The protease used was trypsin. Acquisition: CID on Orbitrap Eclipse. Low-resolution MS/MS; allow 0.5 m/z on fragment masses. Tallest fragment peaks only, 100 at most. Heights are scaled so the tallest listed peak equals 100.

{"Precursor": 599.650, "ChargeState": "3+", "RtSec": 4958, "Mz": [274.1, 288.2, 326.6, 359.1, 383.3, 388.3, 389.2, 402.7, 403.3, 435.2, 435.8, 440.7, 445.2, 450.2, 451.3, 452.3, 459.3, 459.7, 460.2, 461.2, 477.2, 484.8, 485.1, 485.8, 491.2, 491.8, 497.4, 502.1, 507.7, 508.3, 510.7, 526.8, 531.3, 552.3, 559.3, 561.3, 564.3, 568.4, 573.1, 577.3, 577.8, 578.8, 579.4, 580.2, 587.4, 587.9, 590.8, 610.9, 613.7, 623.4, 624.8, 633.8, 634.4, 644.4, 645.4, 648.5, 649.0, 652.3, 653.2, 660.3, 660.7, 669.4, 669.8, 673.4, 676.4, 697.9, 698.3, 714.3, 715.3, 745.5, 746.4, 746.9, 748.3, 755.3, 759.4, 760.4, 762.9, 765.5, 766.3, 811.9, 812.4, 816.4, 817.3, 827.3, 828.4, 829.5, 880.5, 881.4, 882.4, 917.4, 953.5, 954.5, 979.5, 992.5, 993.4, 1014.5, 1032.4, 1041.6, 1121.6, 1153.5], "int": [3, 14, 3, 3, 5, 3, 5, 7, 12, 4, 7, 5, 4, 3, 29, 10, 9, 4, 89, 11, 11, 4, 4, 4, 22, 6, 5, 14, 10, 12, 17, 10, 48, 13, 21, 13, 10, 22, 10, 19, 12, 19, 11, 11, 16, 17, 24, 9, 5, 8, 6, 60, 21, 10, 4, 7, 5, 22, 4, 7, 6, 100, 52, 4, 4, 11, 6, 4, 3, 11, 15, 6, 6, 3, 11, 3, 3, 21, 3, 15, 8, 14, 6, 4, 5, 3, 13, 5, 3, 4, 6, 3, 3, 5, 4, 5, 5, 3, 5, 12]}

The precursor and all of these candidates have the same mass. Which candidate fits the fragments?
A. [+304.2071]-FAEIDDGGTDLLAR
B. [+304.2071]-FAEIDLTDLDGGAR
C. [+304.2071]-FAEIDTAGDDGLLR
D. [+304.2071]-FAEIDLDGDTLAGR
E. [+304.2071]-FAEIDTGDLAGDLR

Candidate E. Per candidate, the matched b and y ions number 12 for A, 12 for B, 12 for C, 11 for D and 17 for E.

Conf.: secure, 99%
Matched peaks:
| m/z | ion |
|---|---|
| 288.2 | y2 |
| 403.3 | y3 |
| 459.3 | y9^2 |
| 460.2 | y4 |
| 461.2 | y4 isotope |
| 507.7 | y10-H2O^2 |
| 510.7 | b7-H2O^2 |
| 531.3 | y5 |
| 568.4 | b8-H2O^2 |
| 573.1 | y11^2 |
| 577.3 | b8^2 |
| 633.8 | b9^2 |
| 644.4 | y6 |
| 645.4 | y6 isotope |
| 652.3 | b3 |
| 653.2 | b3 isotope |
| 669.4 | b10^2 |
| 673.4 | y13^2 |
| 697.9 | b11^2 |
| 746.4 | b12-H2O^2 |
| 759.4 | y7 |
| 760.4 | y7 isotope |
| 765.5 | b4 |
| 766.3 | b4 isotope |
| 811.9 | b13^2 |
| 816.4 | y8 |
| 817.3 | y8 isotope |
| 880.5 | b5 |
| 881.4 | b5 isotope |
| 917.4 | y9 |
| 1014.5 | y10-H2O |
| 1032.4 | y10 |
| 1153.5 | b8 |